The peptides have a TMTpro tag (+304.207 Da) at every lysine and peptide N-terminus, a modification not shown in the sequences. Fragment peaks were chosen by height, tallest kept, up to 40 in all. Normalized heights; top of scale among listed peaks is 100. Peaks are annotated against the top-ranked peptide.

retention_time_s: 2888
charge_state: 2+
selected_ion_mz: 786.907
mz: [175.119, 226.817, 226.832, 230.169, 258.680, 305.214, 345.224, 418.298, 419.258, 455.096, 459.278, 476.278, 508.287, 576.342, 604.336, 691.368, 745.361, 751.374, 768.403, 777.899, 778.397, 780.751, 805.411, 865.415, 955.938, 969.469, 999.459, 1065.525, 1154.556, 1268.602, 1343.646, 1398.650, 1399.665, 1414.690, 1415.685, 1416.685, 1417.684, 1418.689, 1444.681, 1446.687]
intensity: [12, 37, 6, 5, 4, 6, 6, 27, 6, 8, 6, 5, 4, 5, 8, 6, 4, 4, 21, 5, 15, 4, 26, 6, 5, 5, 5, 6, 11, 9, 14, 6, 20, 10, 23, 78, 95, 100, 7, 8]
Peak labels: {"y1 +R": 175.119, "y3 +GL": 345.224, "y4 +Y": 508.287, "y6 +PY": 768.403, "y8 +SN": 969.469, "y10 +GQ": 1154.556, "b1 +N": 419.258, "b2 +G": 476.278, "b3 +Q": 604.336, "b4 +S": 691.368, "b5 +N": 805.411, "b7 +PY": 1065.525, "y6-17": 751.374, "y7-17": 865.415, "a3": 576.342, "parent-18^2": 777.899, "parent-17^2": 778.397, "cleaved tag": 305.214}
Best match: NGQSNPYYGLR - confident, 99%
Bonds covered: 8 of 10 | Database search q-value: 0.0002 | Species: Bdellovibrio bacteriovorus | Measured neutral mass: 1571.799 Da | Order not fixed by the main ion series: P6-Y7, G9-L10

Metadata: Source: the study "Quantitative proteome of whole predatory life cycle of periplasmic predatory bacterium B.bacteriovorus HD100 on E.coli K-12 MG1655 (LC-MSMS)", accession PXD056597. The biological material was derived from Bdellovibrio bacteriovorus HD100. Recorded for this sample: strain: HD100 and K-12 MG1655; material: cell pellet; genotype: wild type; medium: Ca/HEPES buffer. The digesting enzyme was trypsin. MS instrument: Orbitrap Fusion Lumos.